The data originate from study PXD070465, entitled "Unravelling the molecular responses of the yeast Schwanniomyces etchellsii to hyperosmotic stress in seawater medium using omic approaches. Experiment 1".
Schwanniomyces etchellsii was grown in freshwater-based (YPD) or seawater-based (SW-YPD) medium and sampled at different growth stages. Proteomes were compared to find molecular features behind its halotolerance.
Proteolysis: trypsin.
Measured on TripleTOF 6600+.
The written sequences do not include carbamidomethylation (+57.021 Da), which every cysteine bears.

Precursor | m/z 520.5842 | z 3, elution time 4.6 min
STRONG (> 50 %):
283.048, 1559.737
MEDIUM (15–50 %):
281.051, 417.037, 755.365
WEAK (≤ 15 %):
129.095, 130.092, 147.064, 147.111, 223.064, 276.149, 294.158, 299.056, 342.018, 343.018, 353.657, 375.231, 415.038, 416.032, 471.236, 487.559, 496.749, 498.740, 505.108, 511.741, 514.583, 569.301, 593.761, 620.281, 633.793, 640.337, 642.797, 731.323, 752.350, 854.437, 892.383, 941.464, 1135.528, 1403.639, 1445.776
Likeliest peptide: VGHMGHSVDAGHVEK
Probability: 99%
Other possibilities: nothing close
Elemental formula: C65H102N22O21S
Precursor error: -0.2 ppm
Bonds covered: 11 of 14
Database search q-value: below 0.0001
Residues whose order the peaks leave open: G5-H6, G11-V13
Annotation:
| m/z | ion |
|---|---|
| 147.111 | y1+ |
| 276.149 | b3-H2O+ |
| 294.158 | b3+ |
| 353.657 | b7++ |
| 471.236 | y9++ |
| 487.559 | y14+++ |
| 514.583 | precursor-H2O+++ |
| 569.301 | y5+ |
| 633.793 | y12++ |
| 640.337 | y6+ |
| 642.797 | b13++ |
| 755.365 | y7+ |
| 854.437 | y8+ |
| 941.464 | y9+ |
| 1135.528 | y11+ |
| 1403.639 | y13+ |
| 1559.737 | precursor+ |